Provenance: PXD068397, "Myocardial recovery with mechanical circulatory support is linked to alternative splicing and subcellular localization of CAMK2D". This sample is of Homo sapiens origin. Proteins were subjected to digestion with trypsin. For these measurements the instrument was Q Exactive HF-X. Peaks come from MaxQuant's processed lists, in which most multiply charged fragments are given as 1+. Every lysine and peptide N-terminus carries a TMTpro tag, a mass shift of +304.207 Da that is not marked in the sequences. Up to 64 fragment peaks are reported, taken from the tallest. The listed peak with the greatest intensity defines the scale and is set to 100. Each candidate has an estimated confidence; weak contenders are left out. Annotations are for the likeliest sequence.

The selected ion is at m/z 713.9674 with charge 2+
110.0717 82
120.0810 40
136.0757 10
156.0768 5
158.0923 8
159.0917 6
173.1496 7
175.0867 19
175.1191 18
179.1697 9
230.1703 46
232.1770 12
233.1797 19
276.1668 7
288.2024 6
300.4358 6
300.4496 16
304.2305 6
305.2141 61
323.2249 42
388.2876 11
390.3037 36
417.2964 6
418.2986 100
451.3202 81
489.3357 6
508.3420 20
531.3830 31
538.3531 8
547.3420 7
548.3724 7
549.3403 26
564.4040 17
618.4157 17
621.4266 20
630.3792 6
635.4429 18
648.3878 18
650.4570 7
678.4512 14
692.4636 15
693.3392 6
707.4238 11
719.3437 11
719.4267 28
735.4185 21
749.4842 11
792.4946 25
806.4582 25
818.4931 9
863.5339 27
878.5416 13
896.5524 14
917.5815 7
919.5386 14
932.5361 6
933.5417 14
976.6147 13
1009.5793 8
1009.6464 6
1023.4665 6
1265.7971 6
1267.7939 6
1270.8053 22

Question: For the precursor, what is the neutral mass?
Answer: 1425.920 Da, found by subtracting 1.00728 from the m/z and multiplying the difference by 2.

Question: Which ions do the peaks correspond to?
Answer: {"y1": 451.3202, "y2": 564.4040, "y3": 635.4429, "y4": 749.4842, "y5": 896.5524, "y6": 1009.6464, "b1": 418.2986, "b2": 531.3830, "b3": 678.4512, "b4": 792.4946, "b5": 863.5339, "b6": 976.6147, "y3-NH3": 618.4157, "a1": 390.3037, "a3": 650.4570, "immonium F": 120.0810, "intact tag": 305.2141}

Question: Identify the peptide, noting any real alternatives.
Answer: LLFNALK
Est. probability: 99%

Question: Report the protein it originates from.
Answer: UDP-glucose:glycoprotein glucosyltransferase 2 (UGGT2, Q9NYU1), residues 757 to 763.

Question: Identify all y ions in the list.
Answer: y1, y2, y3, y4, y5 and y6.

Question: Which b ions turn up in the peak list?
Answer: b1, b2, b3, b4, b5 and b6.

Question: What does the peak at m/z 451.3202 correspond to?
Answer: For m/z 451.3202, the assignment is y1: the last residue (K), charge 1+.